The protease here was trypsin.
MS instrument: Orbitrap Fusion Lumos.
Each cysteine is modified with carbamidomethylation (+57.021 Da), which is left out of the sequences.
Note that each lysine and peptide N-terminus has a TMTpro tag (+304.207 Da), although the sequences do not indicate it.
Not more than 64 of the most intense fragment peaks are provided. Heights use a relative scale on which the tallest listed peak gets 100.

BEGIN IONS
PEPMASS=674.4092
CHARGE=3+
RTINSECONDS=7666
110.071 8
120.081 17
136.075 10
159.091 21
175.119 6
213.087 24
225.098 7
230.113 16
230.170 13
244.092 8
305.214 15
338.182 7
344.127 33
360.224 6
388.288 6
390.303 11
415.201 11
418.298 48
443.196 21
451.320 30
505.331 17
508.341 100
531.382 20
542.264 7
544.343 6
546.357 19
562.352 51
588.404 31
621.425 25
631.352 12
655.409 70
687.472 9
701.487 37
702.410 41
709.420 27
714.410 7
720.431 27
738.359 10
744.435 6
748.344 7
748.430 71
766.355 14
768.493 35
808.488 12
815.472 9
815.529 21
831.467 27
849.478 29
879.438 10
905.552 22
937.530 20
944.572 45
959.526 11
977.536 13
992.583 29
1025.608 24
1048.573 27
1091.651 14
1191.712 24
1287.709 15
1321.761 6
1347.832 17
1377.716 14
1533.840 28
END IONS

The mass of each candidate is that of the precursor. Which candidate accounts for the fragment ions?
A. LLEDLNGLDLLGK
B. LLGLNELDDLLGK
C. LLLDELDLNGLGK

Best fit: B
The b and y ions that match come to 6 for A, 10 for B and 5 for C.

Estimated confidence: 0.99
Fragment annotation: [(451.32, "y1"), (508.34, "y2"), (621.43, "y3"), (418.30, "b1"), (531.38, "b2"), (588.40, "b3"), (701.49, "b4"), (815.53, "b5"), (944.57, "b6"), (1287.71, "b9"), (390.30, "a1"), (305.21, "tag ion")]
Probable co-eluting peptide: GIAYVEFVDVSSVPLAIGLTGQR (4+), giving y1 175.12, b3 546.36, y6 631.35, b4 709.42, y7 744.44, b5 808.49, y8 815.47, b6 937.53, y10 1025.61